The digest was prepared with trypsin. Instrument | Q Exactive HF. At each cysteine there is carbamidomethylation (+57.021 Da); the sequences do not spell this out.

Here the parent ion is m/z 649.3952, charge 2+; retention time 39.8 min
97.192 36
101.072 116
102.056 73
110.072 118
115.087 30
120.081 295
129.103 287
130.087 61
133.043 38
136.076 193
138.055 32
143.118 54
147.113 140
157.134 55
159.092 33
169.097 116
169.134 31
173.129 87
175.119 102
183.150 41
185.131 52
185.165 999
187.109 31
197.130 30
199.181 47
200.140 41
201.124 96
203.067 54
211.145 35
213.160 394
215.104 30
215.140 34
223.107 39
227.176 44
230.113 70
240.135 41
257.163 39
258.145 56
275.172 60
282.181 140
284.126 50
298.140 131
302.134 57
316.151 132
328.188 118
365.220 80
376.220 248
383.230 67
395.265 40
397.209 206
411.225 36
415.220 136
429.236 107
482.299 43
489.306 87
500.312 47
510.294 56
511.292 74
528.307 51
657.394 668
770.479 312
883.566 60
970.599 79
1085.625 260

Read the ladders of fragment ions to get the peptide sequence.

The precursor at m/z 649.3952 with charge 2+ has a neutral mass of 1296.776 Da.

y series (read from the C-terminus; start 19.018, water plus a proton):
y1 147.113: +128.095 = K
y2 275.172: +128.059 = Q
y3 376.220: +101.048 = T
y4 489.306: +113.086 = L/I
y6 657.394: +168.088 = a gap that may be A + P (this step gives no order)
y7 770.479: +113.085 = L/I
y8 883.566: +113.087 = L/I
y9 970.599: +87.033 = S
y10 1085.625: +115.026 = D
Last y ion to MH+: 212.16 = a gap that may be L/I + V (this step gives no order)

For the b series, read from the N-terminus and start from a proton (1.007):
b2 213.160: +212.153 = a gap that may be L/I + V (this step gives no order)
b3 328.188: +115.028 = D
b4 415.220: +87.032 = S
b5 528.307: +113.087 = L/I

Together the steps give <gap 212.153>DSLL<gap 168.088>LTQK, with each open stretch written as its mass. Leu and Ile weigh the same, so both are written L.

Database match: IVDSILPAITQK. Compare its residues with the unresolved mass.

IV weighs 212.152, for the gap of 212.153.
PA weighs 168.090, for the gap of 168.088.
The whole peptide comes to 1296.765 Da, against 1296.776 measured.

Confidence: 99%
Peak annotations: immonium Q (101.072) | y1-H2O (129.103) | y1-NH3 (130.087) | y1 (147.113) | AI-CO internal (157.134) | PA internal (169.097) | SI-CO internal (173.129) | LP-CO internal (183.150) | AI internal (185.131) | a2 (185.165) | VD-CO internal (187.109) | IT-H2O internal (197.130) | IL-CO internal (199.181) | SI internal (201.124) | DS internal (203.067) | LP internal (211.145) | b2 (213.160) | VD internal (215.104) | IT internal (215.140) | IL internal (227.176) | TQ internal (230.113) | y2-H2O (257.163) | y2-NH3 (258.145) | y2 (275.172) | LPA internal (282.181) | VDS-H2O internal (284.126) | DSI-H2O internal (298.140) | VDS internal (302.134) | DSI internal (316.151) | b3 (328.188) | y3 (376.220) | PAIT internal (383.230) | ILPA internal (395.265) | b4-H2O (397.209) | b4 (415.220) | DSIL internal (429.236) | y4 (489.306) | a5 (500.312) | b5-H2O (510.294) | PAITQ internal (511.292) | b5 (528.307) | y6 (657.394) | y7 (770.479) | y8 (883.566) | y9 (970.599) | y10 (1085.625)